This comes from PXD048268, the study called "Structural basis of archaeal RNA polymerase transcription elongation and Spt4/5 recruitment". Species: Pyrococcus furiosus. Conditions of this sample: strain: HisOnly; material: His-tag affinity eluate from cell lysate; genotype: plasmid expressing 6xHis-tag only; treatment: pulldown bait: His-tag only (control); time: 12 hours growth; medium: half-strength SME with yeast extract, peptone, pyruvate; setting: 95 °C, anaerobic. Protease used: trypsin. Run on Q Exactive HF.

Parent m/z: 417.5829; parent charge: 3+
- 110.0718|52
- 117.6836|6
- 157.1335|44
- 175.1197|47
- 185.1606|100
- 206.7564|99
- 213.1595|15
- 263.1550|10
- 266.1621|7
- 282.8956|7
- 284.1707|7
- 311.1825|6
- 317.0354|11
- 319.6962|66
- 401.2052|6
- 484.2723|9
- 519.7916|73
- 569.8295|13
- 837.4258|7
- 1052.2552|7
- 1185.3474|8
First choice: IVAITDIHGRR
Conf.: 99%
Runners-up: none in contention
Modifications: none
Intensity explained: 49%
Bond coverage: 5 of 10
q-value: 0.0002
Protein: Calcineurin-like phosphoesterase domain-containing protein (PF0282, Q8U415)
Position in protein: 3-13
Organism: Pyrococcus furiosus
Neutral mass: 1249.727 Da
Residues whose order the peaks leave open: I1-V2, I4-D6, H8-R10
Marked peaks: Imm-H (110.0718) | y1 (175.1197) | b2 (213.1595) | y4 2+ (263.1550) | y5-NH3 2+ (311.1825) | y5 2+ (319.6962) | int. AITD (401.2052) | y8 2+ (484.2723) | y9 2+ (519.7916) | y7-NH3 (837.4258)